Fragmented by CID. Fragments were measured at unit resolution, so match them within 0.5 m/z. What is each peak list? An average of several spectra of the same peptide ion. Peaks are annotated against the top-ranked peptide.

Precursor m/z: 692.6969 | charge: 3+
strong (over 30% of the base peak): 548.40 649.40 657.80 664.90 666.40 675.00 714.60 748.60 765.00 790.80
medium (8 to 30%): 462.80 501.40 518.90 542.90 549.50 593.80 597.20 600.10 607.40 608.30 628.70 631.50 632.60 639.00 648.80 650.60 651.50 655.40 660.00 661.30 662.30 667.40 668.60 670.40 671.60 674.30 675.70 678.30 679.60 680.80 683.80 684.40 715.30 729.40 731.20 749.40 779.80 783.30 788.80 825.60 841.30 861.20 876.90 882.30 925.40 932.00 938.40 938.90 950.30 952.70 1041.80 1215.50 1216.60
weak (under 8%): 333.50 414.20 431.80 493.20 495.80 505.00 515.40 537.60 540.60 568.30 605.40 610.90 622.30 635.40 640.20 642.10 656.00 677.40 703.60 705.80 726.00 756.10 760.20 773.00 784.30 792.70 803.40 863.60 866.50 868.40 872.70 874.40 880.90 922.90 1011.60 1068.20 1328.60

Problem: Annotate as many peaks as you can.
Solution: y4 548.40, y5 +T 649.40, y6 +V 748.60, y8++ +FI 505.00, y14++ 825.60, y16++ +AQ 925.40, b7 783.30, b9 +VE 1011.60, b11 +GF 1215.50, b11++ 608.30, b12 +I 1328.60, b12++ 664.90, b13++ +V 714.60, b14++ +T 765.00, b12-H2O++ 656.00, b14-H2O++ 756.10, y4 M+1 549.50, y5 M+1 650.60, y6 M+1 749.40, b7 M+1 784.30, b11 M+1 1216.60

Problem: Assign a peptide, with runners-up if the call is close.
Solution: NLAQLQDVEGFIVTPFER (very high)

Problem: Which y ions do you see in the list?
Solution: y4, y5, y6, y8, y14 and y16.

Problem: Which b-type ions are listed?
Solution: b7, b9, b11, b12, b13 and b14.

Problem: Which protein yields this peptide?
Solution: Large subunit GTPase 1 (lsg1, Q10190), residues 139 to 156.

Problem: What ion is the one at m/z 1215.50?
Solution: At m/z 1215.50: b11, corresponding to the first 11 residues (NLAQLQDVEGF), charge 1+.